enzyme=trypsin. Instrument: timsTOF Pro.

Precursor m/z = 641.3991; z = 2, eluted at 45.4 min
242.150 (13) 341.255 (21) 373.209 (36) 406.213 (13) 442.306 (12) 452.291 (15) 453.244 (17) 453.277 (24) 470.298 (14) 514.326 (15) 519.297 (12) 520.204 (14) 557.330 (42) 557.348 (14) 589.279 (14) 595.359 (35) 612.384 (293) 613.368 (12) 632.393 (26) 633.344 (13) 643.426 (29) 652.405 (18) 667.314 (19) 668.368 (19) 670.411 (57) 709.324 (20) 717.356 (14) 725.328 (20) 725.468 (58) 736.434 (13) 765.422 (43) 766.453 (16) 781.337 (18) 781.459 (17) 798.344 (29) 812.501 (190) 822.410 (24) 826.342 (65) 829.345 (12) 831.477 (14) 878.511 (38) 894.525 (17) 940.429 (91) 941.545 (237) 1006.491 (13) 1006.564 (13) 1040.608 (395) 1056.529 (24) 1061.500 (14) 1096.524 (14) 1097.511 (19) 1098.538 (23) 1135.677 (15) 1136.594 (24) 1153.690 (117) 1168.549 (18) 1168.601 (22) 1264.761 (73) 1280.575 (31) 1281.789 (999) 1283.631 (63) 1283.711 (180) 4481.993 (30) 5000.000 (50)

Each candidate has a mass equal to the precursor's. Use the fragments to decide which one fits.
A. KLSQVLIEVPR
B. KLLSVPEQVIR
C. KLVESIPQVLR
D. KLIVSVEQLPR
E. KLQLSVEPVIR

Choice C, KLVESIPQVLR. Matched b and y ions stand at 3 for A, 3 for B, 10 for C, 2 for D and 3 for E.

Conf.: 99%
Peaks accounted for:
341.255 b3
442.306 a4
452.291 b4-H2O
470.298 b4
557.330 b5
595.359 y5-NH3
612.384 y5
632.393 precursor-H2O^2
652.405 b6-H2O
670.411 b6
725.468 y6
812.501 y7
941.545 y8
1040.608 y9
1135.677 y10-H2O
1153.690 y10
1281.789 precursor